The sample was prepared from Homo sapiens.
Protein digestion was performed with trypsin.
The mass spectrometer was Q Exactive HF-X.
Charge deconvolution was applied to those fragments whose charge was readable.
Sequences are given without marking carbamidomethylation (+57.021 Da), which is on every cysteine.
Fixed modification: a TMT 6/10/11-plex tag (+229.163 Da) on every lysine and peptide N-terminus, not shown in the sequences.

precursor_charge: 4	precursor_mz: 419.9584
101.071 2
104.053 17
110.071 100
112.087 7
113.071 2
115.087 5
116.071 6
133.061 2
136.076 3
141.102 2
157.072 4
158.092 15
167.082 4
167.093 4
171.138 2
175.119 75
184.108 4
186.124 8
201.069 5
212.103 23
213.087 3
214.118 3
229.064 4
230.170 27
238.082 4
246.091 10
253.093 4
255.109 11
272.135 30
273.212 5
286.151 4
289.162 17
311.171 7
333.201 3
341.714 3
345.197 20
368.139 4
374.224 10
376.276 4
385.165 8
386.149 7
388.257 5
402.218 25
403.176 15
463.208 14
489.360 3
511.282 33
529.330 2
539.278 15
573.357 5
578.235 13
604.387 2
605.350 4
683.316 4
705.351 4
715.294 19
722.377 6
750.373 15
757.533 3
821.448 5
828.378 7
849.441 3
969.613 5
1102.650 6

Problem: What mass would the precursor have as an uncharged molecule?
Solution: (m/z − 1.00728) × 4 = 1675.804 Da.

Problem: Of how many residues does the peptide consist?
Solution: 12 amino acid residues.

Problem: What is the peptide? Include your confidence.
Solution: DGHPNVLHDCQR, 99%

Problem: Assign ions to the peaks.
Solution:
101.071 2 [imm(Q)]
104.053 17 [unassigned]
110.071 100 [imm(H)]
112.087 7 [imm(R-NH3)]
113.071 2 [unassigned]
115.087 5 [unassigned]
116.071 6 [unassigned]
133.061 2 [unassigned]
136.076 3 [unassigned]
141.102 2 [unassigned]
157.072 4 [unassigned]
158.092 15 [y1-NH3]
167.082 4 [unassigned]
167.093 4 [unassigned]
171.138 2 [unassigned]
175.119 75 [y1]
184.108 4 [PN-CO internal]
186.124 8 [NV-CO internal]
201.069 5 [unassigned]
212.103 23 [PN internal]
213.087 3 [unassigned]
214.118 3 [NV internal]
229.064 4 [unassigned]
230.170 27 [intact tag]
238.082 4 [unassigned]
246.091 10 [unassigned]
253.093 4 [HD internal]
255.109 11 [unassigned]
272.135 30 [unassigned]
273.212 5 [unassigned]
286.151 4 [y2-NH3]
289.162 17 [unassigned]
311.171 7 [PNV internal]
333.201 3 [unassigned]
341.714 3 [unassigned]
345.197 20 [b1]
368.139 4 [unassigned]
374.224 10 [a2]
376.276 4 [unassigned]
385.165 8 [unassigned]
386.149 7 [unassigned]
388.257 5 [unassigned]
402.218 25 [b2]
403.176 15 [unassigned]
463.208 14 [y3]
489.360 3 [unassigned]
511.282 33 [a3]
529.330 2 [unassigned]
539.278 15 [b3]
573.357 5 [unassigned]
578.235 13 [y4]
604.387 2 [unassigned]
605.350 4 [unassigned]
683.316 4 [unassigned]
705.351 4 [unassigned]
715.294 19 [y5]
722.377 6 [a5]
750.373 15 [b5]
757.533 3 [unassigned]
821.448 5 [a6]
828.378 7 [y6]
849.441 3 [b6]
969.613 5 [unassigned]
1102.650 6 [unassigned]